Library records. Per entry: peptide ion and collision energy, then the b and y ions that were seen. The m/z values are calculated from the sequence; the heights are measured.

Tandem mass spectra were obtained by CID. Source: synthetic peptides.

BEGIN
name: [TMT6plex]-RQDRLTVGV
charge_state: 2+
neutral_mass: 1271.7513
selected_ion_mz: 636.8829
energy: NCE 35
               mz RelativeIntensity        annotation
=====================================================
          274.176                 1                y3
          386.271                18                b1
          393.233                12              b4++
          444.251                 1              y8++
          449.775                 8              b5++
          488.308                 2                y5
          500.298                12              b6++
          514.330                 8                b2
          549.833                22              b7++
          578.343                40              b8++
          629.357               100                b3
          644.409                97                y6
          759.436                 9                y7
          785.458                 3                b4
          887.495                19                y8
         1098.658                 6                b7
END

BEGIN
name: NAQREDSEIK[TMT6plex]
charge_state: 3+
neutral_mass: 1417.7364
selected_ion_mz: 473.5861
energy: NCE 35
               mz RelativeIntensity        annotation
=====================================================
          186.087                 4                b2
          245.184                12              y2++
          300.148                 2              b5++
          309.705                 2              y3++
          314.146                 4                b3
          353.221                 4              y4++
          357.662                 4              b6++
          376.276               100                y1
          401.178                 8              b7++
          410.734                 2              y5++
          465.699                32              b8++
          489.360                45                y2
          522.241                44              b9++
          553.306                 9              y7++
          599.290                 3                b5
          617.335                33              y8++
          618.402                13                y3
          652.854                 3              y9++
          705.434                 1                y4
          714.317                 4                b6
          801.349                 4                b7
          930.391                17                b8
END

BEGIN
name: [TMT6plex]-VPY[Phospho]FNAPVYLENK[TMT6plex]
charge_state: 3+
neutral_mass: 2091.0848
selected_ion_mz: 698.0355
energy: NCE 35
               mz RelativeIntensity        annotation
=====================================================
          310.184                 1              y3++
          329.239                 6                b1
          366.726                 2              y4++
          376.276                43                y1
          426.291                 2                b2
          448.258                21              y5++
          490.319                65                y2
          497.792                 2              y6++
          546.319                64              y7++
          581.837                20              y8++
          619.361                86                y3
          638.859                 8              y9++
          669.321                21                b3
          712.393                 2             y10++
          732.445                33                y4
          816.389                 3                b4
          833.908                 1             y11++
          882.434                 7             y12++
          895.509                36                y5
          930.432                15                b5
          994.577                 3                y6
         1001.469               100                b6
         1091.630                 9                y7
         1197.591                30                b8
         1360.654                 5                b9
END

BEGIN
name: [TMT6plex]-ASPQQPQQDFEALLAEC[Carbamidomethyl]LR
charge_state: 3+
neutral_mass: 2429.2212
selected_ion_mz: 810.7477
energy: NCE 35
               mz RelativeIntensity        annotation
=====================================================
          288.203                 2                y2
          289.142                 2              y4++
          301.207                 7                b1
          388.239                12                b2
          437.744                 2              y7++
          448.234                32                y3
          473.263                15              y8++
          485.292                 2                b3
          537.784                 2              y9++
          577.276                66                y4
          611.318                10             y10++
          613.351                17                b4
          648.313               100                y5
          668.832                10             y11++
          732.861                22             y12++
          741.409                88                b5
          761.397                49                y6
          796.891                27             y13++
          838.462                 5                b6
          845.417                51             y14++
          874.482                17                y7
          909.446                10             y15++
          945.519                22                y8
          966.521                15                b7
          973.475                 5             y16++
         1022.002                 5             y17++
         1065.518                 7             y18++
         1074.561                12                y9
         1094.579                10                b8
         1209.606                 5                b9
         1221.630                 2               y10
         1336.657                 2               y11
         1464.715                17               y12
END

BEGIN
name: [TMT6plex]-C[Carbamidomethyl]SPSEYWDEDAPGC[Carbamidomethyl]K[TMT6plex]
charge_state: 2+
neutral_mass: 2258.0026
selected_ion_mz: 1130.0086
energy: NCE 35
               mz RelativeIntensity        annotation
=====================================================
          376.276                 6                y1
          390.201                 5                b1
          477.233                 7                b2
          536.306                 4                y2
          593.328                 6                y3
          661.318                 3                b4
          690.381                51                y4
          761.418               100                y5
          790.360                20                b5
          876.445                10                y6
          953.424                14                b6
         1005.487                33                y7
         1120.514                 3                y8
         1139.503                 4                b7
         1254.530                42                b8
         1306.594                10                y9
         1383.572                11                b9
         1469.657                 9               y10
         1498.599                93               b10
         1569.636                24               b11
         1598.699                 1               y11
         1685.731                 2               y12
         1723.711                 3               b13
         1782.784                 7               y13
         1869.816                 3               y14
         1883.741                 2               b14
END

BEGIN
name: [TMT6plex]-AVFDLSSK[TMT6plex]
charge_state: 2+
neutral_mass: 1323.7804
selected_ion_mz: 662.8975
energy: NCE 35
               mz RelativeIntensity        annotation
=====================================================
          301.207                79                b1
          376.276                26                y1
          400.276                80                b2
          463.308                48                y2
          547.344                60                b3
          550.340                66                y3
          775.455                33                b5
          778.451                52                y5
          862.487                25                b6
          925.519               100                y6
          949.519                 9                b7
         1024.588                56                y7
END

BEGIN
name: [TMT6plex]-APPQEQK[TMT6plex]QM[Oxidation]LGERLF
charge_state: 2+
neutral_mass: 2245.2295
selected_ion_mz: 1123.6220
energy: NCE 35
               mz RelativeIntensity        annotation
=====================================================
          435.271                 4                y3
          564.314                 2                y4
          621.336                 6                y5
          734.420                 4                y6
          752.414                11                b5
          841.969                 4             b11++
          876.469                 9             y12++
          880.473                 4                b6
          881.455                 4                y7
          906.490                 2             b12++
          924.996                 4             y13++
          973.522               100             y14++
          984.540                 7             b13++
         1009.514                 9                y8
         1041.083                30             b14++
         1237.730                 4                b7
         1365.789                 6                b8
         1366.771                 4                y9
         1494.830                 6               y10
         1625.909                 2               b10
         1946.037                11               y14
END

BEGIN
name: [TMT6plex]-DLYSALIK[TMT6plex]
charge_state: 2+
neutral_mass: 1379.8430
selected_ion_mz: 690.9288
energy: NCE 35
               mz RelativeIntensity        annotation
=====================================================
          345.197                82                b1
          376.276               100                y1
          458.281                59                b2
          489.360                70                y2
          602.444                46                y3
          621.345                73                b3
          673.481                45                y4
          708.377                33                b4
          760.513                86                y5
          779.414                57                b5
          892.498                87                b6
          923.576                69                y6
         1005.582                56                b7
         1036.660                45                y7
END